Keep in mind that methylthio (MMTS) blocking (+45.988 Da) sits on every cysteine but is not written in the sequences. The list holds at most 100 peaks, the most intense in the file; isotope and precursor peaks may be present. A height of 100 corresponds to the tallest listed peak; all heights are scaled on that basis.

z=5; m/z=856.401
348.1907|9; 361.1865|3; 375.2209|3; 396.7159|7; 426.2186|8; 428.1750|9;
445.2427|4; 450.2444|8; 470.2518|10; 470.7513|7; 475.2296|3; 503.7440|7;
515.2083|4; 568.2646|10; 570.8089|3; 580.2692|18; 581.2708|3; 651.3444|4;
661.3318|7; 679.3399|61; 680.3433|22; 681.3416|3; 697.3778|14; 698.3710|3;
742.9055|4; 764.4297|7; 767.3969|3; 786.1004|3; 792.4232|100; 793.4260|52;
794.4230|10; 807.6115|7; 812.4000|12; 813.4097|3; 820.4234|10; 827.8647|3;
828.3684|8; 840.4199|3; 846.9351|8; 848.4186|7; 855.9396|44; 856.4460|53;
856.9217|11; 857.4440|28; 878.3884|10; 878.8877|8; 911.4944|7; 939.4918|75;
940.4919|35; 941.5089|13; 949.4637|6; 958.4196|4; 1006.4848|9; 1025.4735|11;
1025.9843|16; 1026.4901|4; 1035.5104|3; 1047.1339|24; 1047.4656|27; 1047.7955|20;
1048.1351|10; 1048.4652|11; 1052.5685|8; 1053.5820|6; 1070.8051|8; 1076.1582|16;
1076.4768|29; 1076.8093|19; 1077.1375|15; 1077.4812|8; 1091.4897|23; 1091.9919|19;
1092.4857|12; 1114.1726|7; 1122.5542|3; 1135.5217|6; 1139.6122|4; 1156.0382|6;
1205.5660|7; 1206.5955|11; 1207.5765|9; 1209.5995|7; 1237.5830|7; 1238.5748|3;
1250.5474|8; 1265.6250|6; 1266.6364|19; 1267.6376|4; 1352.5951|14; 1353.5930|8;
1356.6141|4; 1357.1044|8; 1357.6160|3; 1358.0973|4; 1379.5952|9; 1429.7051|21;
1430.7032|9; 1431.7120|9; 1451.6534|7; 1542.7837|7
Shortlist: {"HLVDDVLFISPTNDGSEEKPTEVTFQEDEGHDASLHNR": "99%"}
PTMs: none | Chemical formula: C183H277N51O68 | Cleavages seen: 18 of 37 | Protein: High-affinity nicotinic acid transporter (TNA1, P53322) | Location: 12-49 | Taxon: Saccharomyces cerevisiae | Measured neutral mass: 4276.969 Da
Ion assignments: 426.2186 (y3); 697.3778 (y6); 812.4000 (y7); 949.4637 (y8); 475.2296 (y8²⁺); 1006.4848 (y9); 503.7440 (y9²⁺); 1135.5217 (y10); 568.2646 (y10²⁺); 1250.5474 (y11); 1379.5952 (y12); 827.8647 (y14²⁺); 878.3884 (y15²⁺); 1091.4897 (y19²⁺); 1356.6141 (y24²⁺); 1047.1339 (y28³⁺); 1076.1582 (y29³⁺); 580.2692 (b5); 679.3399 (b6); 792.4232 (b7); 396.7159 (b7²⁺); 939.4918 (b8); 470.2518 (b8²⁺); 1052.5685 (b9); 1139.6122 (b10); 661.3318 (b6-H2O); 651.3444 (a6); 764.4297 (a7); 911.4944 (a8); 348.1907 (internal FIS); 428.1750 (internal PTND); 445.2427 (internal FISP); 470.7513 (b8²⁺ iso1); 581.2708 (b5 iso1); 680.3433 (b6 iso1); 681.3416 (b6 iso2); 793.4260 (b7 iso1); 794.4230 (b7 iso2); 813.4097 (y7 iso1); 878.8877 (y15²⁺ iso1); 940.4919 (b8 iso1); 1047.4656 (y28³⁺ iso1); 1047.7955 (y28³⁺ iso2); 1048.1351 (y28³⁺ iso3); 1091.9919 (y19²⁺ iso1); 1092.4857 (y19²⁺ iso2); 1357.1044 (y24²⁺ iso1); 1357.6160 (y24²⁺ iso2)

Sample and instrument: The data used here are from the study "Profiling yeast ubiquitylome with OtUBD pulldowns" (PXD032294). Species of origin: Saccharomyces cerevisiae. Sample details: material: whole cell lysate, affinity pulldown eluate; medium: YPD; time: mid-exponential phase. Digestion was done with trypsin. The measurements were made on Q Exactive.